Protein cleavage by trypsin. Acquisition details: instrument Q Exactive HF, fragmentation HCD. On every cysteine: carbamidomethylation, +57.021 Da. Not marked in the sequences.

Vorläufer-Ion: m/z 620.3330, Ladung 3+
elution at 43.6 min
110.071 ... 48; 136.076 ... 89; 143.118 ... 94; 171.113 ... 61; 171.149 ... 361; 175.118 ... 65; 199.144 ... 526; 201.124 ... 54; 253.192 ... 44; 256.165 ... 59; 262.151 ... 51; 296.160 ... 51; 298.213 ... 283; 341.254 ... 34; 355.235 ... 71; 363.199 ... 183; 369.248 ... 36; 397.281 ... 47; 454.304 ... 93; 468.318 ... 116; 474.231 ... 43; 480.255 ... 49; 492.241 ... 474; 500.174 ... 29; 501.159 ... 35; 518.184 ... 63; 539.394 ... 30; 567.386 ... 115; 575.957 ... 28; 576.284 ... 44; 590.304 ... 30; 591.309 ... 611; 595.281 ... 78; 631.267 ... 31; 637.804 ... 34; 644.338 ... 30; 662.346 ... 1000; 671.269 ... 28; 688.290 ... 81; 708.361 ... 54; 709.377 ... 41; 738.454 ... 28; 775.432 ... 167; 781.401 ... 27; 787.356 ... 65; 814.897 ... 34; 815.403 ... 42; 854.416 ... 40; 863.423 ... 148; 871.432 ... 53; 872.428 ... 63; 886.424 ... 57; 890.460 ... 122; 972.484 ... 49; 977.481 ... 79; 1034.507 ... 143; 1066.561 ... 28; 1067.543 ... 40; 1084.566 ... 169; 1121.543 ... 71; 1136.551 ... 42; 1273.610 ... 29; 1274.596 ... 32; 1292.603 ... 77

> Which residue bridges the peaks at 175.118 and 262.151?
They sit 87.033 apart, and that matches serine (S) (residue mass 87.032).

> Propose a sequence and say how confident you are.
VVVVGIGNSGSDIAVETSR, 0.99

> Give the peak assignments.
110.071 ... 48 [?]; 136.076 ... 89 [?]; 143.118 ... 94 [int(GI-CO)]; 171.113 ... 61 [int(GI)]; 171.149 ... 361 [a2]; 175.118 ... 65 [y1]; 199.144 ... 526 [b2]; 201.124 ... 54 [?]; 253.192 ... 44 [?]; 256.165 ... 59 [int(VVG)]; 262.151 ... 51 [y2]; 296.160 ... 51 [y5²⁺]; 298.213 ... 283 [b3]; 341.254 ... 34 [?]; 355.235 ... 71 [int(VVVG)]; 363.199 ... 183 [y3]; 369.248 ... 36 [int(VVGI)]; 397.281 ... 47 [b4]; 454.304 ... 93 [b5]; 468.318 ... 116 [?]; 474.231 ... 43 [y4-H2O]; 480.255 ... 49 [?]; 492.241 ... 474 [y4]; 500.174 ... 29 [?]; 501.159 ... 35 [?]; 518.184 ... 63 [?]; 539.394 ... 30 [a6]; 567.386 ... 115 [b6]; 575.957 ... 28 [?]; 576.284 ... 44 [?]; 590.304 ... 30 [?]; 591.309 ... 611 [y5]; 595.281 ... 78 [?]; 631.267 ... 31 [?]; 637.804 ... 34 [y13-H2O²⁺]; 644.338 ... 30 [y6-H2O]; 662.346 ... 1000 [y6]; 671.269 ... 28 [?]; 688.290 ... 81 [?]; 708.361 ... 54 [?]; 709.377 ... 41 [?]; 738.454 ... 28 [b8]; 775.432 ... 167 [y7]; 781.401 ... 27 [y16²⁺]; 787.356 ... 65 [?]; 814.897 ... 34 [?]; 815.403 ... 42 [?]; 854.416 ... 40 [?]; 863.423 ... 148 [?]; 871.432 ... 53 [?]; 872.428 ... 63 [?]; 886.424 ... 57 [?]; 890.460 ... 122 [y8]; 972.484 ... 49 [?]; 977.481 ... 79 [y9]; 1034.507 ... 143 [y10]; 1066.561 ... 28 [b12-H2O]; 1067.543 ... 40 [b12-NH3]; 1084.566 ... 169 [b12]; 1121.543 ... 71 [y11]; 1136.551 ... 42 [?]; 1273.610 ... 29 [?]; 1274.596 ... 32 [y13-H2O]; 1292.603 ... 77 [y13]

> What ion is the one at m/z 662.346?
Ion y6 is the peak at m/z 662.346: the last 6 residues (AVETSR), charge 1+.

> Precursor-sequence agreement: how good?
The m/z calculates to 620.3338, so the error is -1.3 ppm.

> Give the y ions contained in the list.
y1, y2, y3, y4, y5, y6, y7, y8, y9, y10, y11, y13 and y16.